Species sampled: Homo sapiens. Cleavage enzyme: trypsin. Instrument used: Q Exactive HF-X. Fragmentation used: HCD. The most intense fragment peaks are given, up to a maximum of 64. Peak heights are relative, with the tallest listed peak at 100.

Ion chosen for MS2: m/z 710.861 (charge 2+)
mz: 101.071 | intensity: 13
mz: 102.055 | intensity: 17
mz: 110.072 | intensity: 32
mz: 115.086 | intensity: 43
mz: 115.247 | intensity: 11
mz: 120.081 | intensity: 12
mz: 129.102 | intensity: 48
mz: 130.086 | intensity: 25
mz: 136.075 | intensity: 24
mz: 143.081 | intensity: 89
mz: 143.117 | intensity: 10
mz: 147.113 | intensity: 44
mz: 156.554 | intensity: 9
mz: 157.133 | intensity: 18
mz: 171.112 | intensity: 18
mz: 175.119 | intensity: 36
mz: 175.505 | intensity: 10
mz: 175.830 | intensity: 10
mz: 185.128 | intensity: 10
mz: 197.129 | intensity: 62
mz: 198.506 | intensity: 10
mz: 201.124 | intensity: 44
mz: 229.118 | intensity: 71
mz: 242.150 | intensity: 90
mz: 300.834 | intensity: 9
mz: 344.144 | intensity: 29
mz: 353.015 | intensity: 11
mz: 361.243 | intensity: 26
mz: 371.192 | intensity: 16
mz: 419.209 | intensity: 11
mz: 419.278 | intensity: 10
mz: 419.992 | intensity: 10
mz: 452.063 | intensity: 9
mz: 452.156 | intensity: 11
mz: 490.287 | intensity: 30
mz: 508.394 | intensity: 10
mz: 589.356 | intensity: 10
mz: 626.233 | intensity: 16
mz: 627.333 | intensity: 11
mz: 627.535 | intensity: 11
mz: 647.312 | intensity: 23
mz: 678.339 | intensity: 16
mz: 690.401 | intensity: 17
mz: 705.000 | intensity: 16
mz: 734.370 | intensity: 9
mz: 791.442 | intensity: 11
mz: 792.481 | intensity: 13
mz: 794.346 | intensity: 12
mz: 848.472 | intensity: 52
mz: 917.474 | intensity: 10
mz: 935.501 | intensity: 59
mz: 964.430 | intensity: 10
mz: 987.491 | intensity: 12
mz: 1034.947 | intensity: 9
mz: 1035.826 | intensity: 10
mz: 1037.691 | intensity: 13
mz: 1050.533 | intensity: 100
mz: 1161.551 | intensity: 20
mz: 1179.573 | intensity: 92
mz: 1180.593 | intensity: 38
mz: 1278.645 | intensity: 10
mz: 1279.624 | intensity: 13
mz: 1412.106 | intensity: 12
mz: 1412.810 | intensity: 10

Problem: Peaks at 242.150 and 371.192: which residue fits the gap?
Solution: The residue mass of glutamate (E) is 129.043, which matches the gap of 129.042.

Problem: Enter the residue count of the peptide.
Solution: 14 residues in total.

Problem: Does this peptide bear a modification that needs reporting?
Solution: None.

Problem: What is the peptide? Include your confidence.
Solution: {"AAVEDSGTTVETIK": "very strong, 99%"}

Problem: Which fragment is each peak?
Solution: 102.06 = imm. E | 115.09 = a2 | 129.10 = y1-H2O | 130.09 = y1-NH3 | 143.08 = b2 | 143.12 = AV-CO internal | 147.11 = y1 | 171.11 = AV internal | 201.12 = TV internal | 229.12 = VE internal | 242.15 = b3 | 344.14 = VED internal | 361.24 = y3 | 371.19 = b4 | 490.29 = y4 | 589.36 = y5 | 690.40 = y6 | 791.44 = y7 | 848.47 = y8 | 935.50 = y9 | 1050.53 = y10 | 1161.55 = y11-H2O | 1179.57 = y11 | 1278.65 = y12